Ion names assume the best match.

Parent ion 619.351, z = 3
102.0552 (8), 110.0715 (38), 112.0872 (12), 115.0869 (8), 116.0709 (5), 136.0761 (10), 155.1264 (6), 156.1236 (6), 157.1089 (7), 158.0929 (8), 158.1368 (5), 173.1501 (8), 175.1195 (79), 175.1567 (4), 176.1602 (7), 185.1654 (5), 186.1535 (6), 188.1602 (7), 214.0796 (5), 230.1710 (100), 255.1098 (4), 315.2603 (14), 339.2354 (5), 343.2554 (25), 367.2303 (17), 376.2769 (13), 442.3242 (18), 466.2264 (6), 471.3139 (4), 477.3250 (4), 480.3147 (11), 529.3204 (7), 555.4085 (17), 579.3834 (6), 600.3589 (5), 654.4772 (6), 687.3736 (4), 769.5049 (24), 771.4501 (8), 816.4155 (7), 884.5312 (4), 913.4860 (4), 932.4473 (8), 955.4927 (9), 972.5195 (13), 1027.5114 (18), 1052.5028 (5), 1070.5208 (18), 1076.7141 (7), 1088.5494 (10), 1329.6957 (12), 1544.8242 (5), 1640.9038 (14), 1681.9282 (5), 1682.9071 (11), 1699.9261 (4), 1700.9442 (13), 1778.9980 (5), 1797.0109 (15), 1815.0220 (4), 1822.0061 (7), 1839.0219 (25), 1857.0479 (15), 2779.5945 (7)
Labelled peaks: {"175.1195": "y1 +R", "687.3736": "y5", "816.4155": "y6 +E", "972.5195": "y7 +R", "343.2554": "b1 +(+229.16)-I", "442.3242": "b2 +V", "555.4085": "b3 +L", "654.4772": "b4 +V", "769.5049": "b5 +D", "884.5312": "b6 +D", "1329.6957": "b9 +REC(+57.02)", "1681.9282": "b12 +PVR", "157.1089": "y1-H2O", "158.0929": "y1-NH3", "955.4927": "y7-NH3", "1070.5208": "y8-NH3", "315.2603": "a1", "102.0552": "E immonium", "112.0872": "R-NH3 immonium", "230.1710": "cleaved tag"}
Best hit: (+229.16)-IVLVDDREC(+57.02)PVRR (confidence 99%)
Formula: C76[13C]4H139N24[15N]O23S
Calculated mass: 1855.0301 Da
Explained intensity: 50%
Cleavages seen: 10 of 12
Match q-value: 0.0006
Observed mass: 1855.031 Da

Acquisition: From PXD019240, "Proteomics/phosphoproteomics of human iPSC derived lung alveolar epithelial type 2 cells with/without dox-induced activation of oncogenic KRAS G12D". Organism of origin: Homo sapiens. The digestion used trypsin. Spectra were acquired on Q Exactive HF-X. Multiply charged fragments may be listed at their singly charged m/z, since the data were charge-deconvoluted.